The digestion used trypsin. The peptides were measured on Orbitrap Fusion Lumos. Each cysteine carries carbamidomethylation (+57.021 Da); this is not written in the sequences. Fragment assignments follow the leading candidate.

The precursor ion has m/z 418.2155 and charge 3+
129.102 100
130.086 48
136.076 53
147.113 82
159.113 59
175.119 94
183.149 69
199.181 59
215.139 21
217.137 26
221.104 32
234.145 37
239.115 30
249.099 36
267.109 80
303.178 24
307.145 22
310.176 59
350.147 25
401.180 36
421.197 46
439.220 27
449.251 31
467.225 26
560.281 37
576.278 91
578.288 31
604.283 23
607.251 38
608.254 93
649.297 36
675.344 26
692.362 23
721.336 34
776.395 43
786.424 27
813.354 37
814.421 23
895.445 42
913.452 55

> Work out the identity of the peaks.
- y1-H2O, 129.102
- y1-NH3, 130.086
- immonium Y, 136.076
- y1, 147.113
- a2, 183.149
- y2, 310.176
- y3, 439.220
- int EHTV, 467.225
- b5-H2O, 560.281
- y4, 576.278
- b5, 578.288
- y5, 675.344
- y6, 776.395
- a7, 786.424
- b7, 814.421
- y7-H2O, 895.445
- y7, 913.452

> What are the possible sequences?
PLEHTVHEYK
How sure: 99%
Not ruled out: n/a

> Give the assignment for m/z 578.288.
m/z 578.288 is assigned as b5, that is, the first 5 residues (PLEHT), charge 1+.